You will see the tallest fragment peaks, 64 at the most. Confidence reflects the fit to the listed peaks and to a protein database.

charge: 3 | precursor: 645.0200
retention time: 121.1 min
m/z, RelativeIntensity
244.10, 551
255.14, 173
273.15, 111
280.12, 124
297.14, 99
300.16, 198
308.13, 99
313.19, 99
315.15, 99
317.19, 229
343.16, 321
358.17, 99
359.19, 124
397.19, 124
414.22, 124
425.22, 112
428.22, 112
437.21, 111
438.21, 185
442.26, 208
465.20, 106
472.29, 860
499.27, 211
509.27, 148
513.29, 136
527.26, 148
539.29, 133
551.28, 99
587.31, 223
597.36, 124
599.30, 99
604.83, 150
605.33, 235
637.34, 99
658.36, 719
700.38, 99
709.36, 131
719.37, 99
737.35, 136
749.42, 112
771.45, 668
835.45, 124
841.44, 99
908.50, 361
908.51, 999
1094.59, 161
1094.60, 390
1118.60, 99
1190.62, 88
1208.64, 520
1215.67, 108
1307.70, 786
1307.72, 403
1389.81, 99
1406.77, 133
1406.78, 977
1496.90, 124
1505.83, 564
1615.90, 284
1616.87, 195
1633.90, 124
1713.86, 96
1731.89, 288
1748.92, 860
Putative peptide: LADQVVVNWHLADLSPR
How sure: 0.99
PTMs: none
Formula: C87H137N25O25
Precursor error: +8.5 ppm
Matched intensity: 56%
Bonds covered: 12 of 16
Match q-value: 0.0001
Organism: Xenopus laevis
Order taken from the database: L1-A2, L14-R17
Peak identities: 244.10: internal DQ; 255.14: y2-NH3; 300.16: b3; 313.19: internal VVN; 343.16: internal DQV; 428.22: b4; 472.29: y4; 499.27: internal VVNW; 509.27: b5-H2O; 539.29: y9-NH3++; 551.28: internal NWHL; 587.31: y5; 658.36: y6; 771.45: y7; 908.50: y8; 1094.59: y9; 1190.62: y10-H2O; 1208.64: y10; 1307.70: y11; 1406.77: y12; 1505.83: y13; 1615.90: y14-H2O; 1616.87: y14-NH3; 1633.90: y14; 1731.89: y15-NH3; 1748.92: y15

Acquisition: The sample material stems from Xenopus laevis. Recorded for this sample: material: chromatin immunoprecipitate from sperm nuclei replicated in egg extract; extract: formaldehyde cross-linked chromatin immunoprecipitation, in-gel tryptic digest. The proteins were cleaved with trypsin. The instrument in this experiment was TripleTOF 4600.